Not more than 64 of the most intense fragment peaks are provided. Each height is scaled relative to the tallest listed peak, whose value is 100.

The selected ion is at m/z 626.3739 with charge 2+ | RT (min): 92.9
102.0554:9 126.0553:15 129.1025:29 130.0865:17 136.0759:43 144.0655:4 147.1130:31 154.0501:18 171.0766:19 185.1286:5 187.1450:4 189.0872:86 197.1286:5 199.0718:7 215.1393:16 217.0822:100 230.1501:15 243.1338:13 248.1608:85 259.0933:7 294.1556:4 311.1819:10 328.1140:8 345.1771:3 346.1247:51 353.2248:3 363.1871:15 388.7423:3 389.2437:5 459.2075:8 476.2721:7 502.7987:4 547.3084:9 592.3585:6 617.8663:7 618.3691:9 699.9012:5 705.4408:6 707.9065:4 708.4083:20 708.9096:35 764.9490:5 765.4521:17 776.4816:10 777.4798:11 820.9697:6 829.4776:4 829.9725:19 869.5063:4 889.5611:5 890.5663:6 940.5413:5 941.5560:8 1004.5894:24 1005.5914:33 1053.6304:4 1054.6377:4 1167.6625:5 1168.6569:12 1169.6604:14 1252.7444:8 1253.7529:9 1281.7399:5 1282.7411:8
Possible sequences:
- PGRPLAIALDTK: 0.99
Formula: C56H98N16O16; Calculated mass: 1250.7347 Da; Precursor error: -1.1 ppm; Matched intensity: 31%; Bonds covered: 7 of 11; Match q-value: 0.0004; Measured neutral mass: 1250.733 Da; Specificity: one end was not made by the enzyme
Assignments:
102.0554 9 unassigned
126.0553 15 unassigned
129.1025 29 y1-H2O
130.0865 17 y1-NH3
136.0759 43 unassigned
144.0655 4 unassigned
147.1130 31 y1
154.0501 18 unassigned
171.0766 19 unassigned
185.1286 5 unassigned
187.1450 4 unassigned
189.0872 86 unassigned
197.1286 5 unassigned
199.0718 7 unassigned
215.1393 16 unassigned
217.0822 100 unassigned
230.1501 15 y2-H2O
243.1338 13 unassigned
248.1608 85 y2
259.0933 7 unassigned
294.1556 4 b3-NH3
311.1819 10 b3
328.1140 8 unassigned
345.1771 3 y3-H2O
346.1247 51 unassigned
353.2248 3 b7^2
363.1871 15 y3
388.7423 3 b8^2
389.2437 5 unassigned
459.2075 8 unassigned
476.2721 7 y4
502.7987 4 b10^2
547.3084 9 y5
592.3585 6 b6
617.8663 7 p-NH3^2
618.3691 9 p-NH3^2 13C
699.9012 5 unassigned
705.4408 6 b7
707.9065 4 unassigned
708.4083 20 unassigned
708.9096 35 unassigned
764.9490 5 unassigned
765.4521 17 unassigned
776.4816 10 b8
777.4798 11 unassigned
820.9697 6 unassigned
829.4776 4 unassigned
829.9725 19 unassigned
869.5063 4 unassigned
889.5611 5 b9
890.5663 6 unassigned
940.5413 5 unassigned
941.5560 8 unassigned
1004.5894 24 b10
1005.5914 33 unassigned
1053.6304 4 unassigned
1054.6377 4 unassigned
1167.6625 5 unassigned
1168.6569 12 unassigned
1169.6604 14 unassigned
1252.7444 8 unassigned
1253.7529 9 unassigned
1281.7399 5 unassigned
1282.7411 8 unassigned

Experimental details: Digest: trypsin. Fragmentation | HCD.